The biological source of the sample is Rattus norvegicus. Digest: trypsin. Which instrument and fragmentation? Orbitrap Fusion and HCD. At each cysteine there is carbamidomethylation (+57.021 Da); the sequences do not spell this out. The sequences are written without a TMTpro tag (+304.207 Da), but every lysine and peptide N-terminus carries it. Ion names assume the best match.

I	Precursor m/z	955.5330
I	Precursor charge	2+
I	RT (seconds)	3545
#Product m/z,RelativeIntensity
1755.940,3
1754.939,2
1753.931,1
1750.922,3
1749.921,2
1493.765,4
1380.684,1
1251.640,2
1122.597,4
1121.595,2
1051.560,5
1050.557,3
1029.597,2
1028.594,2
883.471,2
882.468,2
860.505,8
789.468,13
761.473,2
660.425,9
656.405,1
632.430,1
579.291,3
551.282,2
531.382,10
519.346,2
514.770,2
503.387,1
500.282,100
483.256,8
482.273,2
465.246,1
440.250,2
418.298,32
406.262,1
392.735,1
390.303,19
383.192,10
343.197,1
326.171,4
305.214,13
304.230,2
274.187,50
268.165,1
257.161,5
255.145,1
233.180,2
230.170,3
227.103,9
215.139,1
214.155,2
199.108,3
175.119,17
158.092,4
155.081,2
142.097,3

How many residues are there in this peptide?
15 residues.

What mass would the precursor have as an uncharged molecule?
1909.051 Da, which is the difference m/z − 1.00728 multiplied by 2.

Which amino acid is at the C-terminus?
The residue is arginine (R).

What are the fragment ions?
175.12 is y1+, 274.19 is y2+, 500.28 is y4+, 882.47 is y8+, 1050.56 is y10+, 1121.60 is y11+, 418.30 is b1+, 531.38 is b2+, 660.43 is b3+, 789.47 is b4+, 860.51 is b5+, 1028.59 is b7+, 158.09 is y1-NH3+, 257.16 is y2-NH3+, 482.27 is y4-H2O+, 483.26 is y4-NH3+, 390.30 is a1+, 503.39 is a2+, 632.43 is a3+, 761.47 is a4+, 155.08 is PG internal, 199.11 is PE-CO internal, 227.10 is PE internal, 268.17 is PGI internal, 326.17 is IDP internal, 383.19 is PGID internal, 551.28 is PAPGID internal, 305.21 is intact tag, 1029.60 is b7+ M+1

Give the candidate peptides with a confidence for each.
IIEEAPAPGIDPEVR
Estimated confidence: almost certain

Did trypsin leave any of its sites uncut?
Missed cleavages: none.

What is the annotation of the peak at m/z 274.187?
m/z 274.187 is y2+: the last 2 residues (VR), charge 1+.

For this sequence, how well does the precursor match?
By calculation the m/z is 955.5313, which means an error of +1.7 ppm.

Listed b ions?
b1, b2, b3, b4, b5 and b7.